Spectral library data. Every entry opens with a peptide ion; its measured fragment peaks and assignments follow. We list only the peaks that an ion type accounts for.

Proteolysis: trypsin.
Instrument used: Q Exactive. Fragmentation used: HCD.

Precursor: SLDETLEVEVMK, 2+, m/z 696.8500
m/z:147.112 | intensity:58 | id:y1; m/z:173.129 | intensity:1000 | id:a2; m/z:187.144 | intensity:21 | id:int. TL-28; m/z:201.123 | intensity:295 | id:b2; m/z:215.139 | intensity:21 | id:int. TL
m/z:217.081 | intensity:56 | id:int. DE-28; m/z:229.119 | intensity:99 | id:int. LD; m/z:243.135 | intensity:18 | id:int. LE; m/z:245.077 | intensity:141 | id:int. DE; m/z:278.153 | intensity:128 | id:y2
m/z:298.141 | intensity:13 | id:b3-18; m/z:316.150 | intensity:196 | id:b3; m/z:328.114 | intensity:80 | id:int. DET-18; m/z:328.187 | intensity:37 | id:int. VEV; m/z:342.203 | intensity:19 | id:int. LEV
m/z:344.181 | intensity:36 | id:int. ETL; m/z:346.123 | intensity:74 | id:int. DET; m/z:358.160 | intensity:67 | id:int. LDE; m/z:377.222 | intensity:132 | id:y3; m/z:417.200 | intensity:35 | id:a4
m/z:445.195 | intensity:16 | id:b4; m/z:457.230 | intensity:40 | id:int. EVEV; m/z:471.245 | intensity:45 | id:int. LEVE; m/z:488.254 | intensity:49 | id:y4-18; m/z:506.263 | intensity:125 | id:y4
m/z:546.238 | intensity:14 | id:b5; m/z:605.330 | intensity:115 | id:y5; m/z:734.374 | intensity:190 | id:y6; m/z:847.458 | intensity:179 | id:y7; m/z:948.505 | intensity:189 | id:y8
m/z:1077.546 | intensity:101 | id:y9; m/z:1174.564 | intensity:15 | id:y10-18; m/z:1192.576 | intensity:288 | id:y10
Match probability: 99%

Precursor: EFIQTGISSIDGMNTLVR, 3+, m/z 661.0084
m/z:147.076 | intensity:26 | id:int. SS-28; m/z:173.128 | intensity:110 | id:int. IS-28; m/z:175.071 | intensity:28 | id:int. SS; m/z:175.119 | intensity:182 | id:y1; m/z:201.123 | intensity:55 | id:int. IS
m/z:212.102 | intensity:31 | id:int. QT-18; m/z:216.098 | intensity:27 | id:int. NT; m/z:229.118 | intensity:40 | id:int. ID; m/z:230.113 | intensity:36 | id:int. QT; m/z:242.150 | intensity:74 | id:int. IQ
m/z:249.123 | intensity:178 | id:a2; m/z:257.161 | intensity:29 | id:y2-17; m/z:259.107 | intensity:55 | id:b2-18; m/z:269.125 | intensity:27 | id:int. QTG-18; m/z:274.187 | intensity:89 | id:y2
m/z:277.118 | intensity:162 | id:b2; m/z:287.135 | intensity:35 | id:int. QTG; m/z:387.271 | intensity:93 | id:y3; m/z:389.219 | intensity:26 | id:int. FIQ; m/z:390.206 | intensity:26 | id:b3
m/z:400.219 | intensity:53 | id:int. IQTG; m/z:403.180 | intensity:41 | id:int. SSID; m/z:417.179 | intensity:26 | id:int. IDGM; m/z:488.319 | intensity:130 | id:y4; m/z:500.253 | intensity:44 | id:b4-18
m/z:518.261 | intensity:32 | id:b4; m/z:584.353 | intensity:29 | id:y5-18; m/z:585.340 | intensity:77 | id:y5-17; m/z:601.294 | intensity:64 | id:b5-18; m/z:602.363 | intensity:379 | id:y5
m/z:619.307 | intensity:41 | id:b5; m/z:658.319 | intensity:93 | id:b6-18; m/z:659.310 | intensity:55 | id:b6-17; m/z:676.332 | intensity:112 | id:b6; m/z:733.402 | intensity:127 | id:y6
m/z:771.408 | intensity:56 | id:b7-18; m/z:772.406 | intensity:56 | id:y7-18; m/z:773.397 | intensity:78 | id:y7-17; m/z:789.417 | intensity:86 | id:b7; m/z:790.423 | intensity:720 | id:y7
m/z:858.441 | intensity:29 | id:b8-18; m/z:887.440 | intensity:104 | id:y8-18; m/z:888.431 | intensity:113 | id:y8-17; m/z:905.450 | intensity:1000 | id:y8; m/z:945.473 | intensity:34 | id:b9-18
m/z:1018.531 | intensity:89 | id:y9; m/z:1087.561 | intensity:27 | id:y10-18; m/z:1105.562 | intensity:98 | id:y10; m/z:1174.588 | intensity:32 | id:y11-18; m/z:1175.573 | intensity:31 | id:y11-17
m/z:1192.597 | intensity:96 | id:y11
Match probability: 99%